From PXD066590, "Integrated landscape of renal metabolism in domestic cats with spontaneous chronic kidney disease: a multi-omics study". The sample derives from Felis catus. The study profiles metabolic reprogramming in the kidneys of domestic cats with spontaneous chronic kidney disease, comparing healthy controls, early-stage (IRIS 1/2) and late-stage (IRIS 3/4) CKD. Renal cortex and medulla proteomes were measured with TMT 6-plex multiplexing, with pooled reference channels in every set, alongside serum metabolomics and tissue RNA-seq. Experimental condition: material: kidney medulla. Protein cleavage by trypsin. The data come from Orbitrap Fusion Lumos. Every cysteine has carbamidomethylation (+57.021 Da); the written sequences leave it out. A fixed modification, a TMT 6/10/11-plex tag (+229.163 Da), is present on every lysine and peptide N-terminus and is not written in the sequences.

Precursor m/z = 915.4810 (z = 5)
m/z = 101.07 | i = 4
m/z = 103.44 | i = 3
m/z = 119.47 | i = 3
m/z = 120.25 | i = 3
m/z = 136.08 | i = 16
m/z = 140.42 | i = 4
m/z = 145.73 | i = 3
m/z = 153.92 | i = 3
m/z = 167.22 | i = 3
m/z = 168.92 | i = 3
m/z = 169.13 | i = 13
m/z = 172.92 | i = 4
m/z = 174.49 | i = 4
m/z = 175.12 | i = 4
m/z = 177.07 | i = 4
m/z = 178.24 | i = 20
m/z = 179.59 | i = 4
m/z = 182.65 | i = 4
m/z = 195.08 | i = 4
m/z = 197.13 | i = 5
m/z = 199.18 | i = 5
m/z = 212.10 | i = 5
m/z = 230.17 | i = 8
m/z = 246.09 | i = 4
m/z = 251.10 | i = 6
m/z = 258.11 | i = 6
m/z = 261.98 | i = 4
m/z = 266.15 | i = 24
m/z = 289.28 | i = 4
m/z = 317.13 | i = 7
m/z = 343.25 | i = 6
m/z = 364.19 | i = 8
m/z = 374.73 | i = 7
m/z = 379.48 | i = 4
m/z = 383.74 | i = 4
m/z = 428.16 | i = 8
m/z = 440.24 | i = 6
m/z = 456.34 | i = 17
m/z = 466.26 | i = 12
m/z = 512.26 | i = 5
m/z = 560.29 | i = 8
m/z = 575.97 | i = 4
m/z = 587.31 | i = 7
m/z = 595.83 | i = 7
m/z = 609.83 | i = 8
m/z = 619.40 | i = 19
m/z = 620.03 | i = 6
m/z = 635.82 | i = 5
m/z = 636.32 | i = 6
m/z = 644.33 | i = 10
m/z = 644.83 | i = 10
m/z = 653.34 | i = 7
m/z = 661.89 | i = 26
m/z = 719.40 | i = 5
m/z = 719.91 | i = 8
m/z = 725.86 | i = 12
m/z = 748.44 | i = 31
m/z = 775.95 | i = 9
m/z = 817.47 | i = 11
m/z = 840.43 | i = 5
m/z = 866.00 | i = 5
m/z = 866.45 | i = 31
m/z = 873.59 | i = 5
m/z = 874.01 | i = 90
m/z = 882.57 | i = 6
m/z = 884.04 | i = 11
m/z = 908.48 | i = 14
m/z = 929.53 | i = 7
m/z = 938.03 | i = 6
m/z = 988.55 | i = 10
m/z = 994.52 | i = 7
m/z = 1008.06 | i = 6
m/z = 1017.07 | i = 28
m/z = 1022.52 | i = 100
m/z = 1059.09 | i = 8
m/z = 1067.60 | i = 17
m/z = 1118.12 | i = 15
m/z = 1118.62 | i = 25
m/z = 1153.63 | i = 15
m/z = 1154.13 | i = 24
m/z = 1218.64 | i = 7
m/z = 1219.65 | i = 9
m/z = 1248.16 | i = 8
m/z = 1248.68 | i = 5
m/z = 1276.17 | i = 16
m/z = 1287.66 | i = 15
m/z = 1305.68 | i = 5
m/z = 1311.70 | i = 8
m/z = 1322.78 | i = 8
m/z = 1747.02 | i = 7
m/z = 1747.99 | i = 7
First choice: LLYECNPVSYIIEQAGGMATTGTQPVLDVKPESIHQR
Certainty: 0.99
Chemical formula: C196[13C]8H328N50[15N]2O62S2; Precursor mass error: -1.7 ppm; Protein match: Fructose-1,6-bisphosphatase isozyme 2 (FBP2, A0ABI7WG32); Location: 278-314; Organism: Felis catus; Measured neutral mass: 4572.369 Da
Peaks accounted for: [(175.12, "y1"), (440.24, "y3"), (866.45, "y7"), (1322.78, "y9"), (661.89, "y9 2+"), (719.40, "y10 2+"), (775.95, "y11 2+"), (1747.02, "y13"), (874.01, "y13 2+"), (938.03, "y14 2+"), (988.55, "y15 2+"), (1017.07, "y16 2+"), (1067.60, "y17 2+"), (1118.12, "y18 2+"), (1153.63, "y19 2+"), (1276.17, "y22 2+"), (1311.70, "y23 2+"), (343.25, "b1"), (456.34, "b2"), (619.40, "b3"), (748.44, "b4"), (908.48, "b5"), (1022.52, "b6"), (1218.64, "b8"), (1305.68, "b9"), (929.53, "y14-NH3 2+"), (1008.06, "y16-H2O 2+"), (1059.09, "y17-NH3 2+"), (1287.66, "b9-H2O"), (994.52, "a6"), (169.13, "internal PV-CO"), (197.13, "internal PV"), (212.10, "internal NP"), (246.09, "internal GGM"), (251.10, "internal SY"), (258.11, "internal EQ"), (317.13, "internal AGGM"), (364.19, "internal SYI"), (101.07, "imm(Q)"), (136.08, "imm(Y)"), (230.17, "whole tag"), (719.91, "y10 2+ M+1"), (1118.62, "y18 2+ M+1"), (1154.13, "y19 2+ M+1"), (1219.65, "b8 M+1")]